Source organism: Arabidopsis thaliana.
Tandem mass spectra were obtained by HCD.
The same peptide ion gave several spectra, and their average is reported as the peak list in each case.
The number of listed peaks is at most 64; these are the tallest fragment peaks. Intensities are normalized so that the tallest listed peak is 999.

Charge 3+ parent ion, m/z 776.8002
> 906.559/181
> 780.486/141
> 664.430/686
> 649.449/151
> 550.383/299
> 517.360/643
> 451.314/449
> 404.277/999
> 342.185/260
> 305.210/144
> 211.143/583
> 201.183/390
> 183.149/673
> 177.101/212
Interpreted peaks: 451.314 -> y1, 550.383 -> y2, 649.449 -> y3, 780.486 -> y4, 404.277 -> b1, 517.360 -> b2, 664.430 -> b3, 906.559 -> b5, 183.149 -> int IP-CO, 211.143 -> int IP, 342.185 -> int PLM, 305.210 -> tag ion
Best match: (+304.21)-VIFLEGFDIPLMVVK(+304.21)
Confidence in the match: near certain, 99%
Competing matches: none close
Mods: an iTRAQ 8-plex tag on the N-terminus and an iTRAQ 8-plex tag on K15; Chemical formula: C98[13C]14H182N22[15N]2O26S; Intensity explained: 90%; Bond coverage: 8 of 14; Protein: Arginine--tRNA ligase, chloroplastic/mitochondrial (EMB1027, O23247); Position in protein: 353-367; Order not fixed by the main ion series: L4-E5, G6-L11